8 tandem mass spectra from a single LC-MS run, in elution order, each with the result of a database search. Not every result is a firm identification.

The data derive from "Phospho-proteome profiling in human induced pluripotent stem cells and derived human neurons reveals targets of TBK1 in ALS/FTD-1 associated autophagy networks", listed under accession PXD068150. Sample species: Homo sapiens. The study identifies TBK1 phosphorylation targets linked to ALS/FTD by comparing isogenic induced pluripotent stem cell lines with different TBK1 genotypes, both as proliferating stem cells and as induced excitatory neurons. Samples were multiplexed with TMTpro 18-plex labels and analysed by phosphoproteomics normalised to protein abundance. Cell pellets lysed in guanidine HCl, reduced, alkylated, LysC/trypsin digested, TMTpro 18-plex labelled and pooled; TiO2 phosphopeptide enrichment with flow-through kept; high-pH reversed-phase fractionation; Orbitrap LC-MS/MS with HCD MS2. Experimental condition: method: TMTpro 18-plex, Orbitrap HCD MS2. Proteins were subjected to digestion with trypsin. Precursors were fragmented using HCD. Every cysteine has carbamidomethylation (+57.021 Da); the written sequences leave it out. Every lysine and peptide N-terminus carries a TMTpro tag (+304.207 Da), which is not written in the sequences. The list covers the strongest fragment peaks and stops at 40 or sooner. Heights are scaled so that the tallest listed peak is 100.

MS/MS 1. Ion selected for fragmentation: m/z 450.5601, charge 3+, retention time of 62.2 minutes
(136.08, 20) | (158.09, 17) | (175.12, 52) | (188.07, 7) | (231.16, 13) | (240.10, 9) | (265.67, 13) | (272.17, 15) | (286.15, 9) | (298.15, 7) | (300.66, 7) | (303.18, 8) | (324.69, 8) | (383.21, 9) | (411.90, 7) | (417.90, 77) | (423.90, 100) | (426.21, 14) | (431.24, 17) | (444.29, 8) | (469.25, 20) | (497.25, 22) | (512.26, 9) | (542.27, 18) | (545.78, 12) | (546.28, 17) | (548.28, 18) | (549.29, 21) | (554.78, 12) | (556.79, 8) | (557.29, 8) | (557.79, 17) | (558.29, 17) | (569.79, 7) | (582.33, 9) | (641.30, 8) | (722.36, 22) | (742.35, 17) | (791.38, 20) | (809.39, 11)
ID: RS[Phospho]YQQQR
Confidence: 0.98
Ions assigned: immonium Y 136.08 | y1-NH3 158.09 | y1 175.12 | b1(2+) 231.16 | b2-H3PO4(2+) 265.67 | y2-NH3 286.15 | y2 303.18 | prec-H3PO4(3+) 417.90 | y3 431.24 | y4-NH3 542.27 | y5 722.36 | b3 791.38

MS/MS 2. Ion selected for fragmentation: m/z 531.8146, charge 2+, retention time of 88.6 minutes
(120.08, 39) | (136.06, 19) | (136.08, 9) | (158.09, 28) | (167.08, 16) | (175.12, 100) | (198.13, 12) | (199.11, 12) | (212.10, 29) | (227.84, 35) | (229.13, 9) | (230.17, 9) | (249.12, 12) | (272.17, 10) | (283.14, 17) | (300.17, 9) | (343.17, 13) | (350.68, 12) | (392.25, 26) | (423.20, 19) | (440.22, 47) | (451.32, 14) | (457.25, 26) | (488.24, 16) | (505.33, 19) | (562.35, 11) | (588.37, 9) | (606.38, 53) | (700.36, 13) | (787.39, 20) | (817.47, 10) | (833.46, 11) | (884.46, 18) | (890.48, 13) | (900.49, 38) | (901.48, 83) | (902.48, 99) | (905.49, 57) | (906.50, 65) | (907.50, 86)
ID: SLTPNAR
Confidence: 0.99
Ions assigned: y1-NH3 158.09 | y1 175.12 | y4(2+) 229.13 | internal PNA 283.14 | y3-NH3 343.17 | b1 392.25 | y4-NH3 440.22 | y4 457.25 | b2 505.33 | b3-H2O 588.37 | b3 606.38 | b5 817.47

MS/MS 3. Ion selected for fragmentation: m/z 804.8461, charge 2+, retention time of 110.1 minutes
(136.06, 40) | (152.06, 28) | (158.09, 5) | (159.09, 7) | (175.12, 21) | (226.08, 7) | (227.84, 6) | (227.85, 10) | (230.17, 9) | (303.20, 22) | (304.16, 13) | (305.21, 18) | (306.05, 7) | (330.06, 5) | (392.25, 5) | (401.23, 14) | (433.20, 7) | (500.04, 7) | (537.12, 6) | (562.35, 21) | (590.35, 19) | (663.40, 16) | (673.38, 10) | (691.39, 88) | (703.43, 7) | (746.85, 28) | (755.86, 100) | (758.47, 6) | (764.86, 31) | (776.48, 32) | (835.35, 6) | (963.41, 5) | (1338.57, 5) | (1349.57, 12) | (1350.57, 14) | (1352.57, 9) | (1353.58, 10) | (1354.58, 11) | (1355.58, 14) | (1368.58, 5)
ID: SSS[Phospho]QSWEEER
Confidence: 0.55
Other contenders: SS[Phospho]SQSWEEER (prob. 0.40)
Ions assigned for the first candidate: y1-NH3 158.09 | immonium W 159.09 | y1 175.12 | y2 304.16 | whole tag 305.21 | b1 392.25 | y3 433.20 | prec-H3PO4(2+) 755.86 | y6 835.35 | y7 963.41

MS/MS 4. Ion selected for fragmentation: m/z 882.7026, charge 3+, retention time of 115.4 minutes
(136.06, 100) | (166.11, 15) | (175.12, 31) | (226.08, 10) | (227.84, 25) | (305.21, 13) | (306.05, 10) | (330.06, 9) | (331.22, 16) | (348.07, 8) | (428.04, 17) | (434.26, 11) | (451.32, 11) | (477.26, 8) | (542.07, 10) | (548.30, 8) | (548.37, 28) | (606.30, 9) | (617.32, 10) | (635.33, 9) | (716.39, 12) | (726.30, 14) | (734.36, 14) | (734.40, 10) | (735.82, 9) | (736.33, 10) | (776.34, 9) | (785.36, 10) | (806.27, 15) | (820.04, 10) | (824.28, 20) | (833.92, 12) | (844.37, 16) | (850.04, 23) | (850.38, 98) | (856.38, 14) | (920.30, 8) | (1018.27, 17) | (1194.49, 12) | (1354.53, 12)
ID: ENSVCS[Phospho]DTSESSAAEFDDRR
Confidence: 0.85
Other contenders: other (prob. 0.15)
Ions assigned: y2(2+) 166.11 | y1 175.12 | whole tag 305.21 | y2 331.22 | b1 434.26 | b2 548.30 | b3-H2O 617.32 | b3 635.33 | b4-H2O 716.39 | b4 734.40 | y13(2+) 735.82 | y13(2+) 13C 736.33 | prec-H3PO4(3+) 850.04

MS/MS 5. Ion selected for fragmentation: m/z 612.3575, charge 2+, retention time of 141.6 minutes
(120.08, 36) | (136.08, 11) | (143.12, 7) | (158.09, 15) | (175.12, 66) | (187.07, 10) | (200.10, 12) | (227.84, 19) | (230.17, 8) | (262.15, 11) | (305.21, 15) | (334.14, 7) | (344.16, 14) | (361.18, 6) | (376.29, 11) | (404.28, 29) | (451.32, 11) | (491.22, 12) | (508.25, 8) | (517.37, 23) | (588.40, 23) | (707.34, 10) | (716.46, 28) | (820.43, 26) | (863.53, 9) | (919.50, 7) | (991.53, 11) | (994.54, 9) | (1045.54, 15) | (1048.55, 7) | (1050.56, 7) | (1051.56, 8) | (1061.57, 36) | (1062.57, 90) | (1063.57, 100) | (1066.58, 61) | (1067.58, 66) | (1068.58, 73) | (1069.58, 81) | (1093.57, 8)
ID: VLAQFGER
Confidence: 0.99
Ions assigned: immonium F 120.08 | y1-NH3 158.09 | y1 175.12 | whole tag 305.21 | internal FGE 334.14 | y3-NH3 344.16 | y3 361.18 | a1 376.29 | b1 404.28 | y4-NH3 491.22 | y4 508.25 | b2 517.37 | b3 588.40 | y6 707.34 | b4 716.46 | y7 820.43 | b5 863.53

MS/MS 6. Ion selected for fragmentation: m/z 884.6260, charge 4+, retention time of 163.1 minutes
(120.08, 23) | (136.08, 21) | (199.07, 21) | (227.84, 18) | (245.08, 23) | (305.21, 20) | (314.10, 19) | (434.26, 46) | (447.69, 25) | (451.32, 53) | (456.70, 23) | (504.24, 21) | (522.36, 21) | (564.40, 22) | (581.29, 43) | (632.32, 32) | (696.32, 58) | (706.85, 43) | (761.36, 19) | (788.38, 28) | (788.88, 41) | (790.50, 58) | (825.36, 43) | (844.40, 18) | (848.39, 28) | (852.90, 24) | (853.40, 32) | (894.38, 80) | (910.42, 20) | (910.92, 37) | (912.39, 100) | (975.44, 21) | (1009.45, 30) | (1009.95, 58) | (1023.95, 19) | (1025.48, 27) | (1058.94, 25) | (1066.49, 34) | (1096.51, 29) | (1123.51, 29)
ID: EM[Oxidation]DESLANLS[Phospho]EDEYY[Phospho]SEEERNAK
Confidence: 0.25
Other contenders: EM[Oxidation]DESLANLS[Phospho]EDEYYS[Phospho]EEERNAK (prob. 0.20); EM[Oxidation]DESLANLS[Phospho]EDEY[Phospho]YSEEERNAK (prob. 0.15); EM[Oxidation]DESLANLSEDEYY[Phospho]S[Phospho]EEERNAK (prob. 0.15); other (prob. 0.25)
Ions assigned for the first candidate: immonium Y 136.08 | whole tag 305.21 | b1 434.26 | y1 451.32 | y2 522.36 | b2 581.29 | b3-CH4SO 632.32 | b3 696.32 | b4-CH4SO 761.36 | b4 825.36 | b5-CH4SO 848.39 | b5-H2O 894.38 | b5 912.39 | b6 1025.48 | b7 1096.51

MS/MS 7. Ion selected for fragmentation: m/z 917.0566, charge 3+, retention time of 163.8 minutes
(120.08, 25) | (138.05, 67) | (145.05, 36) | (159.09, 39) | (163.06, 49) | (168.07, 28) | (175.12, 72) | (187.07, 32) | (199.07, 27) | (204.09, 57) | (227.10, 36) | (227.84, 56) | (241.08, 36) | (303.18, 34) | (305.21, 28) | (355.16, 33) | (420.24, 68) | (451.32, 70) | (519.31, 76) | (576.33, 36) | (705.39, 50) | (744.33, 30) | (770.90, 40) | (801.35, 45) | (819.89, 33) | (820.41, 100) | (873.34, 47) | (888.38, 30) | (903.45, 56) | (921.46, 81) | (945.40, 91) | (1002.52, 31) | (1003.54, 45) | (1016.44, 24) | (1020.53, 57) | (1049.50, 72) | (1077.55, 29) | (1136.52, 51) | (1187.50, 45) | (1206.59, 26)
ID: DVWDTVGEEEGGGAGSGGGS[Phospho]EEGAR
Confidence: 0.99
Ions assigned: immonium W 159.09 | y1 175.12 | internal GE 187.07 | y3 303.18 | whole tag 305.21 | b1 420.24 | b2 519.31 | b3 705.39 | y8-H3PO4 744.33 | y9-H3PO4 801.35 | b4 820.41 | y10-H3PO4 888.38 | b5-H2O 903.45 | b5 921.46 | y11-H3PO4 945.40 | b6-H2O 1002.52 | y12-H3PO4 1016.44 | b6 1020.53 | b7 1077.55 | y15-H3PO4 1187.50 | b8 1206.59

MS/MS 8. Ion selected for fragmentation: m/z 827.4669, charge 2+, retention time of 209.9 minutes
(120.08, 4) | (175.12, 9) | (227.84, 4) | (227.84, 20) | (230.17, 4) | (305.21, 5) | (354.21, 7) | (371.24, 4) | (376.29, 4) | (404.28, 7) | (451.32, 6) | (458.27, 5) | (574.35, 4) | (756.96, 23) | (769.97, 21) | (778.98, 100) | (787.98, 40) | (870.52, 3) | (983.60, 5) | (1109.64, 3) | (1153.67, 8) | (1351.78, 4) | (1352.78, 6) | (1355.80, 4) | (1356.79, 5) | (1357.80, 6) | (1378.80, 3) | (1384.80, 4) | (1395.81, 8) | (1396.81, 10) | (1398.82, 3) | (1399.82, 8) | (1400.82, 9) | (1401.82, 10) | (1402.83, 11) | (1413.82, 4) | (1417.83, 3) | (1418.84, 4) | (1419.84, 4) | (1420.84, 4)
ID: VTS[Phospho]LANLISPVR
Confidence: 0.65
Other contenders: VT[Phospho]SLANLISPVR (prob. 0.20)
Ions assigned for the first candidate: y1 175.12 | whole tag 305.21 | y3-NH3 354.21 | y3 371.24 | a1 376.29 | b1 404.28 | y4 458.27 | b3-H3PO4 574.35